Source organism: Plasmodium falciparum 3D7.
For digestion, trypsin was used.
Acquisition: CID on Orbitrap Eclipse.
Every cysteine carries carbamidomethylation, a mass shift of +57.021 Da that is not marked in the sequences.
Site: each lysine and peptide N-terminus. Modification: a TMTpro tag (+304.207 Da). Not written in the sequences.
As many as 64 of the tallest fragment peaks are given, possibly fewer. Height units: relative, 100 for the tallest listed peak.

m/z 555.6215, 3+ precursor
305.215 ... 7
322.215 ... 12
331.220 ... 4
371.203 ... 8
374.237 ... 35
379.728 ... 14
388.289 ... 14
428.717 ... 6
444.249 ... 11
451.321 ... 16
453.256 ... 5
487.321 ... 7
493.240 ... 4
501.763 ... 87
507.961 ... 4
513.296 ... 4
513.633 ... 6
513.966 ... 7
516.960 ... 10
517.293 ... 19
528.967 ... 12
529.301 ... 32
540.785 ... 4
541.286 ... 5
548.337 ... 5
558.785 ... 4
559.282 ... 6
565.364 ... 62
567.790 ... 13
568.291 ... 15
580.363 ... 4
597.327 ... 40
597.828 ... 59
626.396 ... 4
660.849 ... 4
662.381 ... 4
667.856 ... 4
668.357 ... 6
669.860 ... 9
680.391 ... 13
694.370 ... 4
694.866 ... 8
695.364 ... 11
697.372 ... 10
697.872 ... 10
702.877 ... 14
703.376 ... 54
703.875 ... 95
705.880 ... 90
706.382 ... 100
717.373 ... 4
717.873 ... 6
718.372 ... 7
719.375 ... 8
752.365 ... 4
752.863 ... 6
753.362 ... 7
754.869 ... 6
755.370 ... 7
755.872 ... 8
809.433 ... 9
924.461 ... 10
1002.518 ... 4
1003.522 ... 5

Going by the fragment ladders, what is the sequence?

The precursor has m/z 555.6215 and charge 3+, which gives a neutral mass of 1663.843 Da.

Stepping through the y ions from the C-terminus, beginning from water plus a proton (19.018):
y1 451.321: +432.303 = K(+304.21)
y2 565.364: +114.043 = N
y3 680.391: +115.027 = D
y4 809.433: +129.042 = E
y5 924.461: +115.028 = D
MH+ - last y ion: 740.39 = a gap, left open

So far the sequence reads [gap 740.39]DEDNK, with masses in place of the unread parts.

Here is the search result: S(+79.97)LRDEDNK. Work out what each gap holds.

740.39 Da is (+304.21)-S(+79.97)LR, whose residues add up to 740.391.
Calculated mass 1663.843 Da; observed 1663.843 Da.

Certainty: almost certain
Peak labels: cleaved tag (305.215); b3-H3PO4++ (322.215); b3++ (371.203); b4-H3PO4++ (379.728); b4++ (428.717); b5-H3PO4++ (444.249); y1 (451.321); b2-H3PO4 (487.321); b5++ (493.240); b6-H3PO4++ (501.763); y6++ (540.785); y6++ iso1 (541.286); y2-NH3 (548.337); b7-H3PO4++ (558.785); y2 (565.364); y7++ (597.327); y3-H2O (662.381); y3 (680.391); y4 (809.433); y5 (924.461); b6-H3PO4 (1002.518); b6-H3PO4 iso1 (1003.522)